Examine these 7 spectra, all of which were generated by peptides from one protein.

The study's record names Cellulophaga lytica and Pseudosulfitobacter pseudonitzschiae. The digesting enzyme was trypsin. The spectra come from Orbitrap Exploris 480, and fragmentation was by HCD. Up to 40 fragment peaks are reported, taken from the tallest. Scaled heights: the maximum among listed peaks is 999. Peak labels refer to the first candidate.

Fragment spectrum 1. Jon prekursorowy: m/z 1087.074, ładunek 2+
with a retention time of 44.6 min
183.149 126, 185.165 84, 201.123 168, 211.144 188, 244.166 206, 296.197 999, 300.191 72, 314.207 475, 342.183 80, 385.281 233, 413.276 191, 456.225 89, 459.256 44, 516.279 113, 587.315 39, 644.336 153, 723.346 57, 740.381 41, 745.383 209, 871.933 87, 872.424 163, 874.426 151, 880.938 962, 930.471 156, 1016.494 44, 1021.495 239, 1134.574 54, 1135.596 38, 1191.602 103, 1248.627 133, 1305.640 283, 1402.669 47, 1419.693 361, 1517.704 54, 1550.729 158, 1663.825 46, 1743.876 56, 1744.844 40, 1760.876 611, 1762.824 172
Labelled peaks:
244.166 y2
459.256 y5
516.279 y6
587.315 y7
644.336 y8
745.383 y9
874.426 y10
1021.495 y11
1134.574 y12
1191.602 y13
1248.627 y14
1305.640 y15
1419.693 y16
1550.729 y17
1663.825 y18
1760.876 y19
880.938 y19(2+)
930.471 y20(2+)
201.123 b2
314.207 b3
413.276 b4
1402.669 y16-NH3
871.933 y19-H2O(2+)
872.424 y19-NH3(2+)
296.197 b3-H2O
385.281 a4
183.149 int PL-CO
211.144 int PL
300.191 int SIV
342.183 int PLM
456.225 int PLMN
Peptide call: LSIVPLMNGGGLFETGAGGSAPK
Certainty: 0.99

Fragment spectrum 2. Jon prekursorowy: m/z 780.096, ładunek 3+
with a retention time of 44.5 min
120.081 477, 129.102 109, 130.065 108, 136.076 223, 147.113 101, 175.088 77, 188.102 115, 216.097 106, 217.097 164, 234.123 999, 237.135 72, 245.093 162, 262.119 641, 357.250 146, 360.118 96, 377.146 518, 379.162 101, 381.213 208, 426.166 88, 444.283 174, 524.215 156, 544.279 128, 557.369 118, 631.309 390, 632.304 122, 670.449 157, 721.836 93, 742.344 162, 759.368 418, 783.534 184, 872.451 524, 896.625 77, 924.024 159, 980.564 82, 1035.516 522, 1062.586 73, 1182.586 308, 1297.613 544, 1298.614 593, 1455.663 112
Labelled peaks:
147.113 y1
357.250 y3
444.283 y4
557.369 y5
670.449 y6
783.534 y7
896.625 y8
924.024 y17(2+)
980.564 y18(2+)
216.097 b2
379.162 b3
721.836 b13(2+)
129.102 y1-H2O
188.102 a2
136.076 imm(Y)
Peptide call: NTYLPNHDTSGLEILILSPLK
Certainty: 0.99

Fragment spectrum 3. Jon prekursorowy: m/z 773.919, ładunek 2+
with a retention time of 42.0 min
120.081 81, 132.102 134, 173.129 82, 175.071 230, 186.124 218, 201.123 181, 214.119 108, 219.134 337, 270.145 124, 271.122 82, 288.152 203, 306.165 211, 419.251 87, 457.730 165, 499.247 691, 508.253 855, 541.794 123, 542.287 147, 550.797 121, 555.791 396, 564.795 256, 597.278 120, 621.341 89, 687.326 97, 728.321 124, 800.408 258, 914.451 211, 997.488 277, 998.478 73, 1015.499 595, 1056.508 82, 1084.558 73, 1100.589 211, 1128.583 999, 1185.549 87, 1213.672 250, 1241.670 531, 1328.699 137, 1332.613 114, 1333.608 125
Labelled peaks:
132.102 y1
219.134 y2
306.165 y3
419.251 y4
288.152 b2
687.326 b6
800.408 b7
914.451 b8
457.730 b8(2+)
1015.499 b9
508.253 b9(2+)
1128.583 b10
564.795 b10(2+)
1241.670 b11
621.341 b11(2+)
1328.699 b12
201.123 y2-H2O
271.122 b2-NH3
997.488 b9-H2O
998.478 b9-NH3
499.247 b9-H2O(2+)
555.791 b10-H2O(2+)
1100.589 a10
1213.672 a11
175.071 int SS
Peptide call: MRPSNTLNTIISSI
Certainty: 0.99

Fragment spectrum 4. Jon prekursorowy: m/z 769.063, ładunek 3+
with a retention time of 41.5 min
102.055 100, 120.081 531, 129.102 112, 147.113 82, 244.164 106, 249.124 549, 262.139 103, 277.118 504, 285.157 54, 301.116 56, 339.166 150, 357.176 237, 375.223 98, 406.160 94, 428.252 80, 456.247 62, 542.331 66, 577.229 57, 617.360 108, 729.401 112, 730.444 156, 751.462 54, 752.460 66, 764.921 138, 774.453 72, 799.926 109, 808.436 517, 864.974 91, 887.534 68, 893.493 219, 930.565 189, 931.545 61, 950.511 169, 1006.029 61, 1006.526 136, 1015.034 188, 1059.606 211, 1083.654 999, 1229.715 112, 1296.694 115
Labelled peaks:
147.113 y1
262.139 y2
375.223 y3
617.360 y5
730.444 y6
930.565 y8
1059.606 y9
1229.715 y11
729.401 y13(2+)
764.921 y14(2+)
808.436 y15(2+)
864.974 y16(2+)
893.493 y17(2+)
950.511 y18(2+)
1015.034 y19(2+)
277.118 b2
406.160 b3
577.229 b5
129.102 y1-H2O
799.926 y15-NH3(2+)
1006.029 y19-H2O(2+)
1006.526 y19-NH3(2+)
249.124 a2
285.157 int NGI
301.116 int ENG
428.252 int SLLN
102.055 imm(E)
120.081 imm(F)
Peptide call: FEENGISANNGLESLLNKLDK
Certainty: 0.99

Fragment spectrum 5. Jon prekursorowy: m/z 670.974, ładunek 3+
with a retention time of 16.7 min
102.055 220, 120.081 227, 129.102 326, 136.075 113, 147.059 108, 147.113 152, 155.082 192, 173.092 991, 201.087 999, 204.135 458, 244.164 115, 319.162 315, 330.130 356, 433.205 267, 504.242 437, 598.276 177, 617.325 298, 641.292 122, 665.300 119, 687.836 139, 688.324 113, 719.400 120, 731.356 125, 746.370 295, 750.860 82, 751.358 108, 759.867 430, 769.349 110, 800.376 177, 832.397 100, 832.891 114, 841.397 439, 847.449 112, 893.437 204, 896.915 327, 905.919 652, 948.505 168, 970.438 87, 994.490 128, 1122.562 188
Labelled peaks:
147.113 y1
204.135 y2
319.162 y3
433.205 y4
504.242 y5
617.325 y6
746.370 y7
893.437 y8
994.490 y9
687.836 y12(2+)
731.356 y13(2+)
759.867 y14(2+)
841.397 y15(2+)
905.919 y16(2+)
970.438 y17(2+)
201.087 b2
330.130 b3
129.102 y1-H2O
750.860 y14-H2O(2+)
751.358 y14-NH3(2+)
832.397 y15-H2O(2+)
896.915 y16-H2O(2+)
173.092 a2
665.300 parent-NH3(3+)
102.055 imm(E)
120.081 imm(F)
136.075 imm(Y)
Peptide call: AEEYGSHDKTFEIANN[Deamidated]GK
Certainty: 0.99

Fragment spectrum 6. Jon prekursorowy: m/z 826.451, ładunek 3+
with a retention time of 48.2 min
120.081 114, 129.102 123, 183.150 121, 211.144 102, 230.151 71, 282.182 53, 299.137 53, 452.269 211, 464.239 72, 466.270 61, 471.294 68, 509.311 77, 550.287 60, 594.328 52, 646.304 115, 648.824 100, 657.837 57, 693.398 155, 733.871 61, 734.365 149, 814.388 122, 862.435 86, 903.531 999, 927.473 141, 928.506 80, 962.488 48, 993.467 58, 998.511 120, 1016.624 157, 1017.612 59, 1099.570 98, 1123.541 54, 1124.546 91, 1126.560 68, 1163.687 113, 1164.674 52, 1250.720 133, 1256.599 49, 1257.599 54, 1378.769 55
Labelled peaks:
466.270 y4
594.328 y5
693.398 y6
903.531 y8
452.269 y8(2+)
1016.624 y9
1163.687 y10
1250.720 y11
1378.769 y12
230.151 b2
646.304 b6
814.388 b8
927.473 b9
464.239 b9(2+)
998.511 b10
1099.570 b11
550.287 b11(2+)
657.837 b13(2+)
129.102 y1-H2O
648.824 b13-H2O(2+)
183.150 int LP-CO
211.144 int LP
282.182 int PAL
509.311 int PIVQA
120.081 imm(F)
Peptide call: TKTDEAPALATQSFLPIVQAFTK
Certainty: 0.99

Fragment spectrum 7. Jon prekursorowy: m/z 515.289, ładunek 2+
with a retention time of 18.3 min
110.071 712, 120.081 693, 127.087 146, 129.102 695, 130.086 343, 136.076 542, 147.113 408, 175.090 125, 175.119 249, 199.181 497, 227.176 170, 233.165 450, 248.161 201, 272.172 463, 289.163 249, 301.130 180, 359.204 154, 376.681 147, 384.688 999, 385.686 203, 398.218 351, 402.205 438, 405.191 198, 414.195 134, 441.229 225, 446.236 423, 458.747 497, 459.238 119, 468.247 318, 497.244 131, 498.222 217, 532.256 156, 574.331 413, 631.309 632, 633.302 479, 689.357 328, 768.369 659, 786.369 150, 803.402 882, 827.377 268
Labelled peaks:
175.119 y1
359.204 y3
446.236 y4
574.331 y5
689.357 y6
803.402 y7
402.205 y7(2+)
458.747 y8(2+)
227.176 b2
786.369 y7-NH3
199.181 a2
Peptide call: LLNDKSPSR
Certainty: 0.99

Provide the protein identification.
Isocitrate dehydrogenase [NADP] (Celly_0015, F0RFA8, Cellulophaga lytica).

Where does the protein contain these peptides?
TKTDEAPALATQSFLPIVQAFTK (7-29), FEENGISANNGLESLLNKLDK (284-304), AEEYGSHDKTFEIANNGK (413-430), NTYLPNHDTSGLEILILSPLK (499-519), LSIVPLMNGGGLFETGAGGSAPK (562-584), LLNDKSPSR (637-645), MRPSNTLNTIISSI (723-736).

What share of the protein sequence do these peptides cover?
A total of 129 of 736 residues (18%).